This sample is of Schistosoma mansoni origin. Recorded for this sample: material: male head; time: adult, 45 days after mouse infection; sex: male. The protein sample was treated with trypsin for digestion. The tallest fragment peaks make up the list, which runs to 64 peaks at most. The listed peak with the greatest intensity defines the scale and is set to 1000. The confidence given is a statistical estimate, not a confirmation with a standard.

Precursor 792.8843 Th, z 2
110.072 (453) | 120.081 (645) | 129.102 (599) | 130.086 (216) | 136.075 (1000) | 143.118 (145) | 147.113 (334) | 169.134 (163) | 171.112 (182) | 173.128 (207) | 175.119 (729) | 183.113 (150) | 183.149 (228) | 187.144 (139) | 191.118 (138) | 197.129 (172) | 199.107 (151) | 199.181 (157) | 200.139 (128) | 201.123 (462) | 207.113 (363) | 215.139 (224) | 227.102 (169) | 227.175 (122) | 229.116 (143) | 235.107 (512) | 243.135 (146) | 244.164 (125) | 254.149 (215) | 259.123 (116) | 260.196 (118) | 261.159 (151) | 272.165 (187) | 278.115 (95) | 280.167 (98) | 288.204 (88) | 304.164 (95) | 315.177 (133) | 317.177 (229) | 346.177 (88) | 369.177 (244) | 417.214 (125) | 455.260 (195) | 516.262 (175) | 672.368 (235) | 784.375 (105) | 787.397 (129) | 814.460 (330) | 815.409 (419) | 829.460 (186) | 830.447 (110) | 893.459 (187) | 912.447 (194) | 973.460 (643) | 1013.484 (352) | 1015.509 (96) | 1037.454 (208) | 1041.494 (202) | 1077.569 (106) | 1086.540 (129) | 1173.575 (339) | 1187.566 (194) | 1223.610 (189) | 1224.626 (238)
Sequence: YALSIGEDLSM[Oxidation]VDR
Confidence: tentative, 60%
Observed mass: 1583.754 Da
Explained peaks: y(1) +R = 175.12, y(9) = 1037.45, b(2) +YA = 235.11, y(6)-CH4SO = 672.37, y(7)-CH4SO = 787.40, y(9)-CH4SO = 973.46, y(10)-CH4SO = 1086.54, y(11)-CH4SO = 1173.58, b(4)-H2O = 417.21, a(2) = 207.11, parent-NH3(2+) = 784.38, immonium Y = 136.08